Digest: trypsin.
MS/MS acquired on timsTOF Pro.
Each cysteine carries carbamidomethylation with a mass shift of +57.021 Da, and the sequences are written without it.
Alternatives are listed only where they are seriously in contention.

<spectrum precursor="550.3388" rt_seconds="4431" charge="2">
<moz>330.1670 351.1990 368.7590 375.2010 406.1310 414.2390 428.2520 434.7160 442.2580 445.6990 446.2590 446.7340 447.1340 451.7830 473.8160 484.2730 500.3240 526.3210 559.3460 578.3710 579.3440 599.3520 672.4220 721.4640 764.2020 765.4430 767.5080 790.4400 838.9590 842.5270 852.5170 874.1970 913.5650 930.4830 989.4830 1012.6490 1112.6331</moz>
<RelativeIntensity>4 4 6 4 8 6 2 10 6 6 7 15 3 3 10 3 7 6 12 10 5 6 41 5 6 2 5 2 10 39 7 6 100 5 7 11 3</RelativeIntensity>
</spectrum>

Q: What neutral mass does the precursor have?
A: 1098.663 Da, where the mass equals 2 times (m/z − 1.00728).

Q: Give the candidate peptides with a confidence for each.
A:
1) SVAGILLEGLK [secure]

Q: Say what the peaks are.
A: b5 (428.2520), y4 (446.2590), y5 (559.3460), y6 (672.4220), b8-H2O (765.4430), y7-H2O (767.5080), y8 (842.5270), y9 (913.5650), y10 (1012.6490)